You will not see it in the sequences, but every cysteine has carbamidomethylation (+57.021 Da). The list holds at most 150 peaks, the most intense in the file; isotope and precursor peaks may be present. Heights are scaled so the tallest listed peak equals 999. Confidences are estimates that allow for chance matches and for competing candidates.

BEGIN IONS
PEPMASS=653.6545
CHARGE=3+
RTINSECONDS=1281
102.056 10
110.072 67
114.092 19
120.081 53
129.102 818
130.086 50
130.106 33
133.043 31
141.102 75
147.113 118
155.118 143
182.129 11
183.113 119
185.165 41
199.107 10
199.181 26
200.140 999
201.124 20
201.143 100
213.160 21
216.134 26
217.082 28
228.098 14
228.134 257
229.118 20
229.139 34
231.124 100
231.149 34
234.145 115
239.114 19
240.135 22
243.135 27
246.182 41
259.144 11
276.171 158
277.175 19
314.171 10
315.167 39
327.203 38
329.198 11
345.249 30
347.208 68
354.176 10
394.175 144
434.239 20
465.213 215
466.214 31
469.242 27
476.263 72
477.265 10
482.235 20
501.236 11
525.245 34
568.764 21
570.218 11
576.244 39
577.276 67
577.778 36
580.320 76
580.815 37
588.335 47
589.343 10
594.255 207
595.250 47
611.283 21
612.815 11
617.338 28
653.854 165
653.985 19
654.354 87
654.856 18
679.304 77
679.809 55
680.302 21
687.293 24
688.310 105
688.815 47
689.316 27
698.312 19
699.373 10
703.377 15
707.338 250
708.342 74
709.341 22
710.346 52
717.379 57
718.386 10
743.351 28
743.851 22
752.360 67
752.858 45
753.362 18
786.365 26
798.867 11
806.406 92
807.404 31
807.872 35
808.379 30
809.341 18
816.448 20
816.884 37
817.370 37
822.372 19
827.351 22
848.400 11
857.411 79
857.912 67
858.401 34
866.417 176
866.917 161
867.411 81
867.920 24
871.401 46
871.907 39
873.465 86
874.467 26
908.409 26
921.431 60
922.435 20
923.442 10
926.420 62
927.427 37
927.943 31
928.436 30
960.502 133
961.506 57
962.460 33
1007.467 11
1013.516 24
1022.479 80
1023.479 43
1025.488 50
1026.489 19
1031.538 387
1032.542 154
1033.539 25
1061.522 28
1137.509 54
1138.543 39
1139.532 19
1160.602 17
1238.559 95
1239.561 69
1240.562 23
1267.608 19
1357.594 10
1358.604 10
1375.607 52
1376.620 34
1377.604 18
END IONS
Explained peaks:
147.113 → y1
234.145 → y2
394.175 → y3
465.213 → y4
594.255 → y5
707.338 → y6
354.176 → y6²⁺
806.406 → y7
921.431 → y8
1022.479 → y9
1137.509 → y10
1238.559 → y11
1375.607 → y12
688.310 → y12²⁺
752.360 → y13²⁺
816.884 → y14²⁺
866.417 → y15²⁺
228.134 → b2
327.203 → b3
469.242 → b8²⁺
577.276 → b10²⁺
129.102 → y1-H2O
130.086 → y1-NH3
216.134 → y2-H2O
576.244 → y5-H2O
1357.594 → y12-H2O
1358.604 → y12-NH3
679.304 → y12-H2O²⁺
743.351 → y13-H2O²⁺
807.872 → y14-H2O²⁺
857.411 → y15-H2O²⁺
568.764 → b10-NH3²⁺
200.140 → a2
185.165 → internal IV-CO
201.124 → internal VE-CO
213.160 → internal IV
217.082 → internal TD
229.118 → internal VE
239.114 → internal HT
243.135 → internal LE
314.171 → internal LEA
482.235 → internal KHTD
102.056 → imm. E
110.072 → imm. H
133.043 → imm. C(cam)
130.106 → y1-H2O 13C
201.143 → a2 13C
229.139 → b2 13C
466.214 → y4 13C
577.778 → b10²⁺ 13C
679.809 → y12-H2O²⁺ 13C
688.815 → y12²⁺ 13C
689.316 → y12²⁺ 13C2
708.342 → y6 13C
709.341 → y6 13C2
743.851 → y13-H2O²⁺ 13C
752.858 → y13²⁺ 13C
753.362 → y13²⁺ 13C2
807.404 → y7 13C
808.379 → y14-H2O²⁺ 13C
857.912 → y15-H2O²⁺ 13C
866.917 → y15²⁺ 13C
867.411 → y15²⁺ 13C2
867.920 → y15²⁺ 13C3
922.435 → y8 13C
923.442 → y8 13C2
1023.479 → y9 13C
1239.561 → y11 13C
1240.562 → y11 13C2
1376.620 → y12 13C
Suggested sequence: NIVEKHTDTDVLEACSK
Assignment confidence: 99%
Not ruled out: -
Mods: only the fixed ones
Precursor error: +0.1 ppm
Explained intensity: 62%
Taxon: Homo sapiens
Residues whose order the peaks leave open: N1-I2
Probably co-isolated: FKASGVEGADVVK (2+), giving y2 246.182, b2 276.171, y3 345.249, b3 347.208, b4 434.239, y6 588.335, y7 717.379, y8 816.448, y9 873.465, y10 960.502, b10 962.460, y11 1031.538, b11 1061.522, b12 1160.602

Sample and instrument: Species: Homo sapiens. Sample conditions: material: peripheral blood mononuclear cells; treatment: inflammatory stimulation plus dexamethasone; extract: nuclear proteins; method: Q Exactive LC-MS/MS. The sample was digested using trypsin. Fragment ions were generated by HCD.